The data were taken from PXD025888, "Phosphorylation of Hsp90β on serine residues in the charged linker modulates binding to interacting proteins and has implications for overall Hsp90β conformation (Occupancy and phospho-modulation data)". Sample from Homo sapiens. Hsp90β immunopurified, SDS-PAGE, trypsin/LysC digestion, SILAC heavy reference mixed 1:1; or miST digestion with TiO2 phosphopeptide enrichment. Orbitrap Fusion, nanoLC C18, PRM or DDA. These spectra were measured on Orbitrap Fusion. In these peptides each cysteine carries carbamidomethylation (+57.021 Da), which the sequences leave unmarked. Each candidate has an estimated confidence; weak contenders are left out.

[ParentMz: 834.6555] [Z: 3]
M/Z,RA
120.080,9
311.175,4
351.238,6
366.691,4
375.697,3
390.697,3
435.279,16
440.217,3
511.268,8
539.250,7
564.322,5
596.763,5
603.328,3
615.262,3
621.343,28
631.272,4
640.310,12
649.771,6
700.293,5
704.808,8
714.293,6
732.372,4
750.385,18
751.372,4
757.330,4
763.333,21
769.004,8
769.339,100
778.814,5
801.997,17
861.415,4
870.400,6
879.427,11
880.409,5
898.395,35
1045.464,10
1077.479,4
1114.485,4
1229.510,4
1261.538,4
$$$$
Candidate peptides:
- R[Label:13C(6)15N(4)]IACEEEFS[Phospho]DS[Phospho]EEEGEGGR[Label:13C(6)15N(4)]K[Label:13C(6)15N(2)]	confident
Precursor mass error: -0.1 ppm
Bond coverage: 10 of 19
Fragment annotation: {"898.40": "b(7)", "621.34": "y(6)", "750.39": "y(7)", "802.00": "p-H3PO4+++", "435.28": "y(4)", "640.31": "b(5)", "879.43": "y(8)", "1045.46": "b(8)", "120.08": "F immonium", "511.27": "b(4)", "539.25": "y(10)-H3PO4++", "351.24": "b(3)", "870.40": "a(7)", "564.32": "y(5)", "596.76": "y(11)-H3PO4++", "861.42": "y(8)-H2O", "1229.51": "b(10)-H3PO4", "732.37": "y(7)-H2O", "366.69": "y(7)-H2O++", "311.18": "y(6)++", "1114.49": "b(9)-H3PO4", "440.22": "y(8)++", "615.26": "b(10)-H3PO4++", "375.70": "y(7)++", "603.33": "y(6)-H2O"}